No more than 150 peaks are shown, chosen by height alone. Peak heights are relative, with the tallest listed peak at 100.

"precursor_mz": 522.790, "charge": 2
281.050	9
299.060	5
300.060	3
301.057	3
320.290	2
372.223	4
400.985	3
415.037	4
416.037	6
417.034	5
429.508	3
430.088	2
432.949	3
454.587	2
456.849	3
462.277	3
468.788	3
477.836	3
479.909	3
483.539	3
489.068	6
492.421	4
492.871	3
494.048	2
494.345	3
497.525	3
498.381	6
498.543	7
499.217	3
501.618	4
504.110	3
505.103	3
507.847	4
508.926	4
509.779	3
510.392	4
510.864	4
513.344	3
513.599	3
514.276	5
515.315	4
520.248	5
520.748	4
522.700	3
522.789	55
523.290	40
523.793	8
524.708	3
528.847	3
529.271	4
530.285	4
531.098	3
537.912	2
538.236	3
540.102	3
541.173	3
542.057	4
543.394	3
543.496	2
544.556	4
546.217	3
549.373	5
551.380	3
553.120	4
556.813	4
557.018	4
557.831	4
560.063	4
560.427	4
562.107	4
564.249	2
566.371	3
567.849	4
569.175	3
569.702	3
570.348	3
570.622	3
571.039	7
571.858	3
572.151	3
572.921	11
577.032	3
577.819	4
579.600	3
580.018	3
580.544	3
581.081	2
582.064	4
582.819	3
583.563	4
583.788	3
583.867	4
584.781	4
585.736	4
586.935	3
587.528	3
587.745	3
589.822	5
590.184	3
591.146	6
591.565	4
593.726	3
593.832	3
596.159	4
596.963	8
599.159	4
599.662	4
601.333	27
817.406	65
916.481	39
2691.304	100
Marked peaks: y3 +PQK 372.223, y5 +SA 530.285, y6 +A 601.333, y8 +TD 817.406, y9 +V 916.481, parent-NH3²⁺ 514.276, parent²⁺ 522.789, parent²⁺ isotope 523.290, parent²⁺ 2nd isotope 523.793
Sequence: KVTDASAPQK (95%)
Calculated mass: 1043.5611 Da
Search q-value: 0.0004
Source protein: Small ribosomal subunit protein uS12 (rpsL, Q18CF2)
Residues: 34-43
Species: Clostridioides difficile
Observed mass: 1043.565 Da

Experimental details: The sample is from Clostridioides difficile 630. The study compares the proteomes of Peptoclostridium difficile vegetative cells and spores. 15N-labelled vegetative cells are mixed with unlabelled spores for relative quantification of proteins shared or specific to each cell form. Conditions of this sample: strain: 630; method: 15N metabolic labelling; ZIC-HILIC fractionation; nanoLC FT-ICR MS/MS. The protein sample was treated with trypsin for digestion.